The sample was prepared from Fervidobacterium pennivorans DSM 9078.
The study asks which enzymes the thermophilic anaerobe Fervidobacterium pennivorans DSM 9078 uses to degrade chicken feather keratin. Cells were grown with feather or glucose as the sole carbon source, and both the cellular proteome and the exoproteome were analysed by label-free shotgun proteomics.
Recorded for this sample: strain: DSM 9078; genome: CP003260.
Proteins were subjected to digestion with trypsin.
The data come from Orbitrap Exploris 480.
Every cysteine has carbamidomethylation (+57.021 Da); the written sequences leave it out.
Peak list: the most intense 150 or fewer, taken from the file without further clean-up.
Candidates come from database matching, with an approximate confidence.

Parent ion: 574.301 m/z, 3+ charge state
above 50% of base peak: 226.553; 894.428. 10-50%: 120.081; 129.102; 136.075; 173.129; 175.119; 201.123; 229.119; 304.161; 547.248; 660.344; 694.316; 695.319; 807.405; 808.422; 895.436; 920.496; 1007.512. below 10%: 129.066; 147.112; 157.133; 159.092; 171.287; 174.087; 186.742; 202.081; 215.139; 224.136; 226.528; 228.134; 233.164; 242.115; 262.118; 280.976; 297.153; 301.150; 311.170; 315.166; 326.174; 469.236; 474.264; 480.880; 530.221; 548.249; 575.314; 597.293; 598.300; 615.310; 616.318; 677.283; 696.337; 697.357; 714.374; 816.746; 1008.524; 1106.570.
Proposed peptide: NSLTAQVISLFNEER (0.99)
Calculated mass: 1719.8792 Da
Share of listed intensity explained: 63%
Cleavages seen: 10 of 14
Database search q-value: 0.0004
Taxon: Fervidobacterium pennivorans
Observed mass: 1719.881 Da
Ions assigned:
175.119 → y1
304.161 → y2
547.248 → y4
694.316 → y5
807.405 → y6
894.428 → y7
1007.512 → y8
1106.570 → y9
202.081 → b2
315.166 → b3
615.310 → b6
714.374 → b7
530.221 → y4-NH3
677.283 → y5-NH3
297.153 → b3-H2O
469.236 → b5-H2O
597.293 → b6-H2O
697.357 → b7-NH3
174.087 → a2
173.129 → internal-SL-CO
201.123 → internal-SL
215.139 → internal-LT
228.134 → internal-QV
262.118 → internal-FN
301.150 → internal-TAQ
120.081 → imm(F)
548.249 → y4 isotope
598.300 → b6-H2O isotope
616.318 → b6 isotope
695.319 → y5 isotope
895.436 → y7 isotope
1008.524 → y8 isotope